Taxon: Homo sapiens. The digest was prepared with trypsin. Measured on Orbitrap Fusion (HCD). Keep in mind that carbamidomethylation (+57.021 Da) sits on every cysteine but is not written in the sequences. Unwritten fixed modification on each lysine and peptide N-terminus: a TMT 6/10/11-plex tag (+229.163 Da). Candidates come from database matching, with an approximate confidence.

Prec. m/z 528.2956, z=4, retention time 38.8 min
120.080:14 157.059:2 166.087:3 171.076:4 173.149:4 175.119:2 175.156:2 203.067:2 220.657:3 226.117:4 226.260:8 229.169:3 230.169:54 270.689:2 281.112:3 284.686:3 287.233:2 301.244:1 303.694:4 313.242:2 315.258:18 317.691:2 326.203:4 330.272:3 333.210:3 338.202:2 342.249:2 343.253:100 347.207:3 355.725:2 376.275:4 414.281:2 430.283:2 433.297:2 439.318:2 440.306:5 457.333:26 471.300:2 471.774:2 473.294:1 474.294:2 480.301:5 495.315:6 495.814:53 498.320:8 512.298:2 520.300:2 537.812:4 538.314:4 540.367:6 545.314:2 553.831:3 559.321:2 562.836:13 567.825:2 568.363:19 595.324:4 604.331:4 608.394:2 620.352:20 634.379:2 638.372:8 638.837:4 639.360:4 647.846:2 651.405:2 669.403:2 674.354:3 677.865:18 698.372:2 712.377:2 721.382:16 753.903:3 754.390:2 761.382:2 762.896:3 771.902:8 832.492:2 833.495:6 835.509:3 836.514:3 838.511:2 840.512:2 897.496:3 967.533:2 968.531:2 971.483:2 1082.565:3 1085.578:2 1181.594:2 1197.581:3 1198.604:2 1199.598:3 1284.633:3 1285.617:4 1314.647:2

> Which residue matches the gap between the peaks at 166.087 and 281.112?
Peak-to-peak difference 115.025; matches aspartate (D), residue mass 115.027.

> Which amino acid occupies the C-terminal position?
The residue is phenylalanine (F).

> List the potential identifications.
LPQTSDDEKKDF (almost certain, 99%)

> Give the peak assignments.
mz,ion
120.080,immonium F
166.087,y1
203.067,int SD
226.117,int PQ
230.169,tag ion
281.112,y2
315.258,a1
343.253,b1
440.306,b2
473.294,int KD
498.320,y4²⁺
540.367,a3
553.831,y5-H2O²⁺
562.836,y5²⁺
568.363,b3
620.352,y6²⁺
638.372,y3
651.405,b4-H2O
669.403,b4
677.865,y7²⁺
712.377,y8-H2O²⁺
721.382,y8²⁺
762.896,y9-H2O²⁺
771.902,y9²⁺

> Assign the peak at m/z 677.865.
The annotation at m/z 677.865 is y7²⁺, which stands for the last 7 residues (DDEKKDF), charge 2+.